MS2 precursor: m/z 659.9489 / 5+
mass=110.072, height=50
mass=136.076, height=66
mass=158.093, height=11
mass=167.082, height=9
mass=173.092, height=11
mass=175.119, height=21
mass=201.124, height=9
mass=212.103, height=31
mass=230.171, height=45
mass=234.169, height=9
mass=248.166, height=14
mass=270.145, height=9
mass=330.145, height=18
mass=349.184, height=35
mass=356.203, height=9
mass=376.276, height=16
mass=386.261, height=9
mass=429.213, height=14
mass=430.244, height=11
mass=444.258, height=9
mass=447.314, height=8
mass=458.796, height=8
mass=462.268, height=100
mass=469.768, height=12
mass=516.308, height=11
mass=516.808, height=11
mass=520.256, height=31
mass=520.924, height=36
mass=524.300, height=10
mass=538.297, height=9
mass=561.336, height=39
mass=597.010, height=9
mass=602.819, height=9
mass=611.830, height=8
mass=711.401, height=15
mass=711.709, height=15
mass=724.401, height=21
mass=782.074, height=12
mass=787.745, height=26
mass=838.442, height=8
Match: HK[+229.1629]TDLNHENLK[+229.1629]GGDDLDPNYVLSSR
Confidence: 0.99
Mass error: +2.5 ppm
Intensity explained: 70%
From protein: Creatine kinase M-type (Ckm, P07310)
Species: Mus musculus
Precursor neutral mass: 3294.708 Da
Stretches of unproven order: H1-K2, T3-D4, L5-N6, N9-K11, G12-D15, L16-D17
Marked peaks: 175.119 (y1), 349.184 (y3), 462.268 (y4), 561.336 (y5), 724.401 (y6), 838.442 (y7), 248.166 (b2 2+), 711.401 (b4), 356.203 (b4 2+), 469.768 (b6 2+), 538.297 (b7 2+), 602.819 (b8 2+), 597.010 (b11 3+), 711.709 (b15 3+), 787.745 (b17 3+), 158.093 (y1-NH3), 444.258 (y4-H2O), 201.124 (internal LS), 212.103 (internal PN), 110.072 (immonium H), 136.076 (immonium Y), 230.171 (tag ion)

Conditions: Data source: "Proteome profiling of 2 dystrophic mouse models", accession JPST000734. Material from Mus musculus was analysed. Sample details: strain: C57BL/6 background; material: tibialis anterior muscle; health: mixed: healthy and Duchenne muscular dystrophy models; time: 16 weeks of age; multiplexed genotypes: wild type, mdx, mdx52 (3 mice each); fraction: IEF fraction 65. The proteins underwent trypsin digestion. Mass spectrometer: Q Exactive. Fragmentation method: HCD.